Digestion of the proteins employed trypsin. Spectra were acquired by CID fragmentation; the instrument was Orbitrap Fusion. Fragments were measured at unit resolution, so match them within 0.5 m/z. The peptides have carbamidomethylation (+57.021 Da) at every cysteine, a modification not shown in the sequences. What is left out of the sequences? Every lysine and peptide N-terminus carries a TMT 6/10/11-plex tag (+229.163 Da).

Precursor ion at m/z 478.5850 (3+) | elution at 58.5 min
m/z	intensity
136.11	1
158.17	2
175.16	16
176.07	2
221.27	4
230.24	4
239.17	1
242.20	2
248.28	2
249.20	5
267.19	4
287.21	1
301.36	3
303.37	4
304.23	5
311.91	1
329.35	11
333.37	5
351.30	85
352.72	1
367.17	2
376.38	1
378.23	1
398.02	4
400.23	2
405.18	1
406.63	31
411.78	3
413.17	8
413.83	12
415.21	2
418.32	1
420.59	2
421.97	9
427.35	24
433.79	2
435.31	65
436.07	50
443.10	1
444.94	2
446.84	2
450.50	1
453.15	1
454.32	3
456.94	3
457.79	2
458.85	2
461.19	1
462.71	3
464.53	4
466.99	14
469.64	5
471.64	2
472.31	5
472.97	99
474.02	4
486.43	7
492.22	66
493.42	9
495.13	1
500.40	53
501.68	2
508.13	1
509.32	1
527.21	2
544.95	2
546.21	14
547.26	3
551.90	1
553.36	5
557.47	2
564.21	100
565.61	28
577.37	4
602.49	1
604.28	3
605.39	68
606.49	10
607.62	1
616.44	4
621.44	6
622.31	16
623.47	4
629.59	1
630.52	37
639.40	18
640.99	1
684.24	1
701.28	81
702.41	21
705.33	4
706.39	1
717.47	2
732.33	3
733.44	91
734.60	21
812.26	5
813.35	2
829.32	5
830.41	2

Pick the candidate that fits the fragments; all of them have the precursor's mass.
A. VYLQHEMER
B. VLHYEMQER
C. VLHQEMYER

The answer is A. Matching b and y ions: 18 for A, 8 for B and 8 for C.

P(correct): 99%
Labelled peaks: {"564.21": "y4", "472.97": "precursor-H2O^3+", "733.44": "b4", "351.30": "y5^2+", "701.28": "y5", "605.39": "b3", "492.22": "b2", "435.31": "y3", "500.40": "b6^2+", "630.52": "b8^2+", "565.61": "b7^2+", "734.60": "b4 isotope", "702.41": "y5 isotope", "175.16": "y1", "546.21": "y4-H2O", "329.35": "b1", "606.49": "b3 isotope", "493.42": "b2 isotope", "304.23": "y2", "553.36": "y8^2+", "829.32": "y6", "577.37": "a3", "830.41": "y6 isotope"}